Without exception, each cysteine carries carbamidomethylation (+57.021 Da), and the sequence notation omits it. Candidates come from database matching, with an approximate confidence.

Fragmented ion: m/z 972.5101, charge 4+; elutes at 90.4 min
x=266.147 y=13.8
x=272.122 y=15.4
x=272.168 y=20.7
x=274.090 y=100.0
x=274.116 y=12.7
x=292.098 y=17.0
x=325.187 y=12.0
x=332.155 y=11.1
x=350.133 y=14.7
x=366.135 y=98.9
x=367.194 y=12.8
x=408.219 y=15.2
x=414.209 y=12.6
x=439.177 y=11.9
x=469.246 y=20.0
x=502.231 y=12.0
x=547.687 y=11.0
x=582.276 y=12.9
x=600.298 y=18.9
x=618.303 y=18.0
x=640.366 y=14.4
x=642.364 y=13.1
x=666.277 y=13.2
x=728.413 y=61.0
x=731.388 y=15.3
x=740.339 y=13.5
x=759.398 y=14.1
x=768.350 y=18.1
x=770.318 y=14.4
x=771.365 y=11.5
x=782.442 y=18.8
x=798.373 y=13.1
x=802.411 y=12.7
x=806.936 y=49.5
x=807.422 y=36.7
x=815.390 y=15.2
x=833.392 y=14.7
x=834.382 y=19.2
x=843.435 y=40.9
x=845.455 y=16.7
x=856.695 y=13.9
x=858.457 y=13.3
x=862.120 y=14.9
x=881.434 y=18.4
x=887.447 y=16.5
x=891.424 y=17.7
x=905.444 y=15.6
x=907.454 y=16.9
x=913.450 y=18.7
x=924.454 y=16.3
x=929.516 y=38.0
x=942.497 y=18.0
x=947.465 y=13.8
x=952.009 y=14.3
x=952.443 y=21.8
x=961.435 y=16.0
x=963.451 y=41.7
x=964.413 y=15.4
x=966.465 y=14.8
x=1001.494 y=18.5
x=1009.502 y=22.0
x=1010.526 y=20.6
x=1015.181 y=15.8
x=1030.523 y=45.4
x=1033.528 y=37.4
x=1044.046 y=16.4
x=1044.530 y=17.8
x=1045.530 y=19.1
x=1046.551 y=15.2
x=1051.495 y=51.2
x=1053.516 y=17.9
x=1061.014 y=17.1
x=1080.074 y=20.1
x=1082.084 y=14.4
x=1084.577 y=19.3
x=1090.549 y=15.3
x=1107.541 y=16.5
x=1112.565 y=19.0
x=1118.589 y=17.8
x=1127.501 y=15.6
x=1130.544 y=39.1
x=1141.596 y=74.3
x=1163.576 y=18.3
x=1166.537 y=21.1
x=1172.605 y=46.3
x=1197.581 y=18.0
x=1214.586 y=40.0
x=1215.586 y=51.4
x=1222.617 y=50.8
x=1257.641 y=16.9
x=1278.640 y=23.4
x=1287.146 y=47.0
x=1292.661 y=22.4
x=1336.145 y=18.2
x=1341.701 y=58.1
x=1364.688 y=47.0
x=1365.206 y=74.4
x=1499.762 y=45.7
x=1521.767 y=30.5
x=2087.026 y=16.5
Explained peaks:
728.413  y6
843.435  y7 +D
1084.577  y9 +LQ
1141.596  y10 +G
1341.701  y12 +SL
1044.046  y19²⁺
1172.605  y22²⁺ +GEA
1364.688  y26²⁺
1521.767  y28²⁺ +WQ
618.303  b7
731.388  b8 +L
942.497  y17-H2O²⁺
1163.576  y22-H2O²⁺
272.122  b3-H2O
600.298  b7-H2O
Potential peptides:
- TSTASGLLLWQGVEVGEAGQGKDFISLGLQDGHLVFR isolated at M+1 - 0.90
Calculated mass: 3885.0061 Da | Bonds covered: 11 of 36 | From protein: Basement membrane-specific heparan sulfate proteoglycan core protein (HSPG2, P98160) | Precursor neutral mass: 3886.011 Da (M+1 peak)

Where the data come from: The biological source of the sample is Homo sapiens. Experimental condition: material: urine; method: MStern blot, Q Exactive, 75 min gradient, DDA. The digesting enzyme was trypsin. Ions fragmented via HCD.